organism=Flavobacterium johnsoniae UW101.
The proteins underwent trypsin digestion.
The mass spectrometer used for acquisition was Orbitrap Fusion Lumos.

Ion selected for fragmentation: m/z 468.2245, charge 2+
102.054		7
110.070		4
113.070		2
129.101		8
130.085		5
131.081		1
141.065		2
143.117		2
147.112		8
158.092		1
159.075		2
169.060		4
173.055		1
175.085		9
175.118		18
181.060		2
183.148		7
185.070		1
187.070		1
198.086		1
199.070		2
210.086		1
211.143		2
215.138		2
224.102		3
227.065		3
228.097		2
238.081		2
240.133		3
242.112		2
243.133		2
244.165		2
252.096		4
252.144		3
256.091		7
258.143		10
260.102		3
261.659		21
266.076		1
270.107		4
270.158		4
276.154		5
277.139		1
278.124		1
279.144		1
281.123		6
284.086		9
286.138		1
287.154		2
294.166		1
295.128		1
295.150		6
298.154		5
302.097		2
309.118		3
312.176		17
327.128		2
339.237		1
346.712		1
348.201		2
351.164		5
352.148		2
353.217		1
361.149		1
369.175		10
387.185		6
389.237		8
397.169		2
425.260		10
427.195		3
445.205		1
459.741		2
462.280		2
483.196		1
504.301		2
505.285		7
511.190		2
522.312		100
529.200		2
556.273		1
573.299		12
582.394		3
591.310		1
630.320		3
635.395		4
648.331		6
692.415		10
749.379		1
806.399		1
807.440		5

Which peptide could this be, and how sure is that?
EGTGW[Oxidation]LEK - fairly confident, 90%

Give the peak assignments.
- a1, 102.054
- y1-H2O, 129.101
- y1-NH3, 130.085
- y1, 147.112
- a2, 159.075
- b2-H2O, 169.060
- b2, 187.070
- y2-H2O, 258.143
- b3-H2O, 270.107
- y2, 276.154
- y4-H2O++, 287.154
- b4-H2O, 327.128
- y3, 389.237
- b5-H2O, 529.200
- y4-H2O, 573.299
- y4, 591.310
- y5-H2O, 630.320
- y5, 648.331
- y6, 749.379
- y7, 806.399